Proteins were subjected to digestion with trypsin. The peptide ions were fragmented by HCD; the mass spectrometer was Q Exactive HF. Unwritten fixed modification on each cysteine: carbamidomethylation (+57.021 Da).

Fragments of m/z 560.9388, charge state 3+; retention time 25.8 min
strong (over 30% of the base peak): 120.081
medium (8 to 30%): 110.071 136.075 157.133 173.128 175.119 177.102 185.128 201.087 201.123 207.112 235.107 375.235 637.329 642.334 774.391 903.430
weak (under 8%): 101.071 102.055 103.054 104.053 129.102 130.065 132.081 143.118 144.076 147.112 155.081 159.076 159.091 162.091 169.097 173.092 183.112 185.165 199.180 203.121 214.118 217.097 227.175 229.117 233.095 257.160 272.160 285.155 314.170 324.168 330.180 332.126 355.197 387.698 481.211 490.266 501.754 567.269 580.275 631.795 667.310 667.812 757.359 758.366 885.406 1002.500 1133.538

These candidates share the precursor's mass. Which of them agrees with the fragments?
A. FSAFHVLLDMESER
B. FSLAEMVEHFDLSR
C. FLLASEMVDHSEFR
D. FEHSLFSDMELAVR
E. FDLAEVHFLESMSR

FSLAEMVEHFDLSR, listed as B.

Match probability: 99%
Labelled peaks:
- E immonium, 102.055
- M immonium, 104.053
- H immonium, 110.071
- F immonium, 120.081
- int LA-28, 157.133
- int AE-28, 173.092
- int SL-28, 173.128
- y1, 175.119
- int SL-18, 183.112
- int LA, 185.128
- int AE, 201.087
- int SL, 201.123
- a2, 207.112
- b2-18, 217.097
- int VE, 229.117
- b2, 235.107
- int SLA, 272.160
- int LAE, 314.170
- b3-18, 330.180
- int AEM, 332.126
- y3, 375.235
- y6^2, 387.698
- y4, 490.266
- y8^2, 501.754
- y9^2, 567.269
- y10^2, 631.795
- y5, 637.329
- y11^2, 667.310
- y11^2 M+1, 667.812
- y6-17, 757.359
- y13-18^2, 758.366
- y6, 774.391
- y7, 903.430
- y8, 1002.500
- y9, 1133.538